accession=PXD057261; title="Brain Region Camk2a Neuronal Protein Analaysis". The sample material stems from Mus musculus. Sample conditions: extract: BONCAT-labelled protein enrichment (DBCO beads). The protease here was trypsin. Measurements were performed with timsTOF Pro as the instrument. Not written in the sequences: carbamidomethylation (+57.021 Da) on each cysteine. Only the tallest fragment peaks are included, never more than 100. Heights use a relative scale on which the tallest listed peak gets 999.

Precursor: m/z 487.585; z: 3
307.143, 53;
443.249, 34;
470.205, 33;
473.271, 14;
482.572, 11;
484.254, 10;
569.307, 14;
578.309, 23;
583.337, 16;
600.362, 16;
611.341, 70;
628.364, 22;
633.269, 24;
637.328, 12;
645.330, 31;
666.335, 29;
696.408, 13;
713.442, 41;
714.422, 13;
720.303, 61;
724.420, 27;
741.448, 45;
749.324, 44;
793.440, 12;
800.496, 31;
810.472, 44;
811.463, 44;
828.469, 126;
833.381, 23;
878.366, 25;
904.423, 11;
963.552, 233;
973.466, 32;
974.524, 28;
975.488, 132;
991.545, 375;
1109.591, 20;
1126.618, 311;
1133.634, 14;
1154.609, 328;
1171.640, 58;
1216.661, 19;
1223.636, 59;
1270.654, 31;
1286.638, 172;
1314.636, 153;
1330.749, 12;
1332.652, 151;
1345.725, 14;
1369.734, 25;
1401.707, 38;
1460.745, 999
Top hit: RRFPALSYYCK, almost certain
Mods: only the fixed ones
Bonds covered: 7 of 10
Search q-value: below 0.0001
Taxon: Mus musculus
Precursor neutral mass: 1459.733 Da
Interpreted peaks: y2 (307.143), b3-NH3 (443.249), y3 (470.205), b5-NH3 (611.341), b5 (628.364), y4 (633.269), y5 (720.303), b6-NH3 (724.420), b6 (741.448), b7-H2O (810.472), b7-NH3 (811.463), y6 (833.381), y7 (904.423), a8 (963.552), b8-NH3 (974.524), b8 (991.545), a9 (1126.618), b9 (1154.609), y10-H2O (1286.638), b10 (1314.636), parent (1460.745)